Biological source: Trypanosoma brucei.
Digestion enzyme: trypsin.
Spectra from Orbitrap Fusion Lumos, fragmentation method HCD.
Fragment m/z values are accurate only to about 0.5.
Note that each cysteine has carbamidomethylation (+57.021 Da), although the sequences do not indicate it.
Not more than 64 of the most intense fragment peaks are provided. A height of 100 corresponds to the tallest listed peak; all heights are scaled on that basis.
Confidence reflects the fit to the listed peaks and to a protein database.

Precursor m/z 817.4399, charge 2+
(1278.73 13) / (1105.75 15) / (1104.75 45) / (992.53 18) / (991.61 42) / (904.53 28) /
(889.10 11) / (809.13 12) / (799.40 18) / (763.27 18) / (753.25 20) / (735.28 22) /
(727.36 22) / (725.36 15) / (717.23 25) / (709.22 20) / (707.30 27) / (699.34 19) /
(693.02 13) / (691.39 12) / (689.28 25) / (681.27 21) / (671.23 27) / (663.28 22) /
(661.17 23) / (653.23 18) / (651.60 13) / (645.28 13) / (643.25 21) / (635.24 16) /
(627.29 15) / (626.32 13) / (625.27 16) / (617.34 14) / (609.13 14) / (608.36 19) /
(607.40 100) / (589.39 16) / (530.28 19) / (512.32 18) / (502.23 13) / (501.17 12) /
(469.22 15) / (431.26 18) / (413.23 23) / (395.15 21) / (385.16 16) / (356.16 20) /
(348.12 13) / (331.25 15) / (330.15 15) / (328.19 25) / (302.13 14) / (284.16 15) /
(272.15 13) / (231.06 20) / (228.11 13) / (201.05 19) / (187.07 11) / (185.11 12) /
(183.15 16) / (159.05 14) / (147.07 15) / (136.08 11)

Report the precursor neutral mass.
Result 1632.865 Da; calc: (m/z − 1.00728) × 2.

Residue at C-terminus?
Lysine, written K.

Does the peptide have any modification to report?
No reportable modification.

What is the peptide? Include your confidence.
EATEVLSSPIPSYLK
Conf.: very strong, 99%

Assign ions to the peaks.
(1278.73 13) ? / (1105.75 15) y10 13C / (1104.75 45) y10 / (992.53 18) y9 13C / (991.61 42) y9 / (904.53 28) y8 /
(889.10 11) ? / (809.13 12) ? / (799.40 18) b8-H2O / (763.27 18) ? / (753.25 20) ? / (735.28 22) ? /
(727.36 22) ? / (725.36 15) ? / (717.23 25) ? / (709.22 20) ? / (707.30 27) ? / (699.34 19) ? /
(693.02 13) ? / (691.39 12) ? / (689.28 25) ? / (681.27 21) ? / (671.23 27) ? / (663.28 22) ? /
(661.17 23) ? / (653.23 18) ? / (651.60 13) ? / (645.28 13) ? / (643.25 21) b6 / (635.24 16) ? /
(627.29 15) ? / (626.32 13) ? / (625.27 16) b6-H2O / (617.34 14) ? / (609.13 14) ? / (608.36 19) y5 13C /
(607.40 100) y5 / (589.39 16) y5-H2O / (530.28 19) b5 / (512.32 18) b5-H2O / (502.23 13) a5 / (501.17 12) ? /
(469.22 15) ? / (431.26 18) b4 / (413.23 23) b4-H2O / (395.15 21) ? / (385.16 16) ? / (356.16 20) ? /
(348.12 13) ? / (331.25 15) ? / (330.15 15) ? / (328.19 25) ? / (302.13 14) b3 / (284.16 15) b3-H2O /
(272.15 13) ? / (231.06 20) ? / (228.11 13) ? / (201.05 19) b2 / (187.07 11) ? / (185.11 12) ? /
(183.15 16) b2-H2O / (159.05 14) ? / (147.07 15) y1 / (136.08 11) immonium Y

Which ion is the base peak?
m/z 607.40 is due to y5, that is, the last 5 residues (PSYLK), charge 1+.

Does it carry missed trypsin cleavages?
None were missed.

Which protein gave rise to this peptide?
Oxidoreductase, putative (Tb10.6k15.0820, Q38A19), residues 16 to 30.

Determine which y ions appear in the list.
y1, y5, y8, y9 and y10.